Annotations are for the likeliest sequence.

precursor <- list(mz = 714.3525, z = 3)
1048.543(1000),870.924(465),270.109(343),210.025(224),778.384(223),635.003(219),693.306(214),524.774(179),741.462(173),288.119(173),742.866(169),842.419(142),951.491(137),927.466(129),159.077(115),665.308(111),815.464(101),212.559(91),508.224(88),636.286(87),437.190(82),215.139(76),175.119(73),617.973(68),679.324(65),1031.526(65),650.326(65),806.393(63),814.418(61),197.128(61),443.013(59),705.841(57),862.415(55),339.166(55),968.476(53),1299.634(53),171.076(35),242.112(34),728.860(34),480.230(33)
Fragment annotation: 175.119: y1 +R | 951.491: y9 | 1048.543: y10 +P | 524.774: y10^2 | 1299.634: y13 +GGH | 650.326: y13^2 | 742.866: y15^2 +GQ | 778.384: y16^2 +A | 842.419: y18^2 +GA | 870.924: y19^2 +G | 927.466: y20^2 +L | 159.077: b2 +GT | 288.119: b3 +E | 705.841: y14-17^2 | 862.415: y19-17^2 | 270.109: b3-18
Interpretation: GTELGGAAGQGGHPPGYTSLASR 0.90
Modified residues: none | Molecular formula: C90H141N29O32 | Matched intensity: 61% | Bond coverage: 10 of 22 | Protein match: EMILIN-1 (EMILIN1, Q9Y6C2) | Location: 384-406 | Species: Homo sapiens | Observed mass: 2140.036 Da | Residues whose order the peaks leave open: G1-T2, G6-A7, G9-Q10, G11-H13, P15-S22

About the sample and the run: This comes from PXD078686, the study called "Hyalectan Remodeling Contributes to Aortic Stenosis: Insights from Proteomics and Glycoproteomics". The analysed material came from Homo sapiens. Human aortic valve leaflets from heart transplant donors (controls) and from patients with calcific aortic valve disease, the latter split into noncalcified and calcified regions, were profiled by extracellular matrix proteomics to study hyalectan remodelling. This dataset holds the guanidine hydrochloride (core matrisome) extracts. Proteolysis: trypsin. Instrument = Q Exactive HF; fragmentation = HCD.